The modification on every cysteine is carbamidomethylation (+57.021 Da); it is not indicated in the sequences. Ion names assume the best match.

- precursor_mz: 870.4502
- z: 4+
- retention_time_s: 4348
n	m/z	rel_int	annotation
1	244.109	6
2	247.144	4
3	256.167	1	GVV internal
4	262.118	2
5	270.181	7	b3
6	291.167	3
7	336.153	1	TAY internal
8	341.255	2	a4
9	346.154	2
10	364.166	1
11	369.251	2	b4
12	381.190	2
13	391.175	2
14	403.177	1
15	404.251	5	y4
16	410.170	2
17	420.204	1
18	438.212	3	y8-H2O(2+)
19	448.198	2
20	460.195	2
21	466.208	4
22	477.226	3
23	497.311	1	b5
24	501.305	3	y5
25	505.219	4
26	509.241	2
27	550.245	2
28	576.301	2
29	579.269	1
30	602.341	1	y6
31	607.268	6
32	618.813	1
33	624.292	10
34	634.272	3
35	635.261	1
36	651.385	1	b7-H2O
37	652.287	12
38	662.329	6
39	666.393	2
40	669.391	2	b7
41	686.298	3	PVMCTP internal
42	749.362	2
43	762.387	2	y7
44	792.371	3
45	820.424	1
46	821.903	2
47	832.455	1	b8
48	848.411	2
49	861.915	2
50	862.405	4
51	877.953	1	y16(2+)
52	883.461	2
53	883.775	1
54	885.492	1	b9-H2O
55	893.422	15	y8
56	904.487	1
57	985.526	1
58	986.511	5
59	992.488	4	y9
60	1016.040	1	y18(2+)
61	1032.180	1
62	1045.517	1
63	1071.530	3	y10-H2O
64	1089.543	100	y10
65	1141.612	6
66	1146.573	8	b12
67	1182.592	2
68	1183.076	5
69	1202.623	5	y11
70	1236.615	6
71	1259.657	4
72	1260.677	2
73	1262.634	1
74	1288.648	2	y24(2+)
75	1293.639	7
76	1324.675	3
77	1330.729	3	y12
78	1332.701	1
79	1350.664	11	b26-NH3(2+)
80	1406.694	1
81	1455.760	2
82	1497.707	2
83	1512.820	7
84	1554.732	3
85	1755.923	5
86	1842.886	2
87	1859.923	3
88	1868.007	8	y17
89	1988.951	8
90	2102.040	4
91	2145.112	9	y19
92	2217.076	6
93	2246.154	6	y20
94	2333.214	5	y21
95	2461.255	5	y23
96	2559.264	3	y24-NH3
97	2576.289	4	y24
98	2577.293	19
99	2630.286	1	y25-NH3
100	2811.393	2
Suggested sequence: IGVVQTAYAN(+0.98)GASTNYISSHLKLPVMCTPTGVK
Conf.: 95%
Bond coverage: 22 of 32
Taxon: Sordaria macrospora
Measured neutral mass: 3477.772 Da
Residues whose order the peaks leave open: I1-V3, T6-A7, G11-A12, S18-L21, T30-K33

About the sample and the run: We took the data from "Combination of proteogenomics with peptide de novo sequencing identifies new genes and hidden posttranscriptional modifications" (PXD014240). Derived from Sordaria macrospora. Sample details: strain: R19027 (wild type); genotype: wild type; genome: PRJNA391581; material: mycelium; time: 7 days; medium: BMM liquid medium; method: trypsin digestion, pH 8. Digestion: trypsin.